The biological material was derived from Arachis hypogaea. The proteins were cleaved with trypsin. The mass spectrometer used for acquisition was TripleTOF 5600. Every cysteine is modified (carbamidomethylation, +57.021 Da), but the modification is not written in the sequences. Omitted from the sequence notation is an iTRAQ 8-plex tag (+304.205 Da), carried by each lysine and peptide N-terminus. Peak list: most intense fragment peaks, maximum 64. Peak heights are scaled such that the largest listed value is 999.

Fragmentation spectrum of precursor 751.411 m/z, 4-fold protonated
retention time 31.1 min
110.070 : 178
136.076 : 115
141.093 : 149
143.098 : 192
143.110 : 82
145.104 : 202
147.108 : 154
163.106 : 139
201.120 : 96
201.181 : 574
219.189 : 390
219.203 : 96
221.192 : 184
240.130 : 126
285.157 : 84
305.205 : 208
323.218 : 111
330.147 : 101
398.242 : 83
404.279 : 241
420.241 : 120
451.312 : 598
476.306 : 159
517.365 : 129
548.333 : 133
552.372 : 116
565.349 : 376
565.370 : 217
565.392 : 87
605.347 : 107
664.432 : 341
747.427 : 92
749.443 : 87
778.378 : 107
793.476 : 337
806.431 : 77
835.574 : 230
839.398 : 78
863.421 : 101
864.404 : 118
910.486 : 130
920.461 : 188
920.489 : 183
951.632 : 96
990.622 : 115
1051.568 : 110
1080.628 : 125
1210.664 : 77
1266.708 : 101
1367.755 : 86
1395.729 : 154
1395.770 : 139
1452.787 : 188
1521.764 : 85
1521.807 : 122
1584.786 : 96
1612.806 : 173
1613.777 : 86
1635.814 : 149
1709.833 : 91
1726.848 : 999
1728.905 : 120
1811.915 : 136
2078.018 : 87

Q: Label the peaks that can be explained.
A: 451.312 -> y1, 565.370 -> y2, 664.432 -> y3, 793.476 -> y4, 404.279 -> b1, 476.306 -> b3^2, 605.347 -> b5^2, 1266.708 -> b6, 1395.770 -> b7, 1452.787 -> b8, 1612.806 -> b9, 1726.848 -> b10, 920.461 -> b11^2, 548.333 -> y2-17, 1709.833 -> b10-17, 1367.755 -> a7

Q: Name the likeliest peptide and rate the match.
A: VKDEEGEGCNILGSLEVNK
Confidence in the match: 99%
Not ruled out: nothing close

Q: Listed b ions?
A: b1, b3, b5, b6, b7, b8, b9, b10 and b11.

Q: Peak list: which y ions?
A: y1, y2, y3 and y4.